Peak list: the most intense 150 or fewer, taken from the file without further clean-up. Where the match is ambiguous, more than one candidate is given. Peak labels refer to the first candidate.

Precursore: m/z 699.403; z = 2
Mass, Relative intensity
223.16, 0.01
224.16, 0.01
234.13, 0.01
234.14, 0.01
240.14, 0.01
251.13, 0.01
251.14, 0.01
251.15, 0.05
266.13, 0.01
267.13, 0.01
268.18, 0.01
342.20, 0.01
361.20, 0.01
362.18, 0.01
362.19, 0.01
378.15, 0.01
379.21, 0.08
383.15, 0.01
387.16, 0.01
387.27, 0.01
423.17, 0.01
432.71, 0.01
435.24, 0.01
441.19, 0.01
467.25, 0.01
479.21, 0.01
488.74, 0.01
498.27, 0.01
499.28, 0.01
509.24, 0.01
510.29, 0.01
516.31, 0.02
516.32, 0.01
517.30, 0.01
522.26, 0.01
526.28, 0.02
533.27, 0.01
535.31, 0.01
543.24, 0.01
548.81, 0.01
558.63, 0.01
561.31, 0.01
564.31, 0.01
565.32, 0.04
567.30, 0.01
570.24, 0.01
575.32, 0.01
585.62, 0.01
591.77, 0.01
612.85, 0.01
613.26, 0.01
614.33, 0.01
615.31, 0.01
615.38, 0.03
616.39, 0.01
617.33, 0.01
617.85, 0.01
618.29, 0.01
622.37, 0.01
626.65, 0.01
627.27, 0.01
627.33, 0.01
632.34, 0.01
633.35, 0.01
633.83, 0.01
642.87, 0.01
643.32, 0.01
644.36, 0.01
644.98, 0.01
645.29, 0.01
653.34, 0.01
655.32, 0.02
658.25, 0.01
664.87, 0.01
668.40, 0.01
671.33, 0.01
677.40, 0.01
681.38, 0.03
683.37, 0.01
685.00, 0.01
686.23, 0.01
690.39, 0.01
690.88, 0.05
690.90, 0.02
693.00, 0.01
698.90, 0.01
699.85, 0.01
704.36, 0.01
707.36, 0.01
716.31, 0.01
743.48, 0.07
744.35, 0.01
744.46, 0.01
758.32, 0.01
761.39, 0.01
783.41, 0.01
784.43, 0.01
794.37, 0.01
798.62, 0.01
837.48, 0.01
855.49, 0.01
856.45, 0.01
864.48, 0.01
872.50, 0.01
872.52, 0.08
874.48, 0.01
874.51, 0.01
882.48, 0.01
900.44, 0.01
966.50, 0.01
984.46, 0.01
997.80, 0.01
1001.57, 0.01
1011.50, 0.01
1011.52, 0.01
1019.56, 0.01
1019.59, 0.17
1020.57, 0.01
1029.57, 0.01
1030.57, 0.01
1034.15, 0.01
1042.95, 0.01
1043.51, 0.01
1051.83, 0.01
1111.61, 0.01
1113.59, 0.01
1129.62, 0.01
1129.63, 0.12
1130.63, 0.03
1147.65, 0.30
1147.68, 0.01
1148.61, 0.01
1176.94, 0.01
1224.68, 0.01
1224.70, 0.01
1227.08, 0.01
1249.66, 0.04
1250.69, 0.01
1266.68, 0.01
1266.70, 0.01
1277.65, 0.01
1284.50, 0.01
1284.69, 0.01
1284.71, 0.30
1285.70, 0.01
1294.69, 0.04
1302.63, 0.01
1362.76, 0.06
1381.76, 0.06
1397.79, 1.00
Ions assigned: a2 at 223.16 | b2 at 251.15 | int HQ at 266.13 | int VEI at 342.20 | b3-18 at 361.20 | b3-17 at 362.18 | b3 at 379.21 | y3 at 387.27 | y4-17 at 499.28 | y8^2 at 510.29 | y4 at 516.31 | b4 at 526.28 | y9-18^2 at 565.32 | y5 at 615.38 | a5 at 627.33 | b5 at 655.32 | precursor-18^2 at 690.39 | precursor-17^2 at 690.88 | y6 at 743.48 | b6 at 783.41 | y7-17 at 855.49 | b7-18 at 864.48 | y7 at 872.52 | b7 at 882.48 | y8-18 at 1001.57 | b8 at 1011.52 | y8 at 1019.59 | y9 at 1147.65 | y10-18 at 1266.70 | y10 at 1284.71 | precursor at 1397.79
Likeliest peptide: LHQFEKVEIVR - 99%
Formula: C64H104N18O17 | Calculated monoisotopic mass: 1396.7827 Da | Explained intensity: 76% | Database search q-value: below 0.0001

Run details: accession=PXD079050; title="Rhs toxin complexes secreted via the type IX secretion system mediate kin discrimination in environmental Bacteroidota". Derived from Chryseobacterium nematophagum. Sample details: material: culture supernatant (secreted proteins); time: overnight culture; extract: TCA precipitation. Peptides were generated by digestion with trypsin. Acquired on timsTOF HT.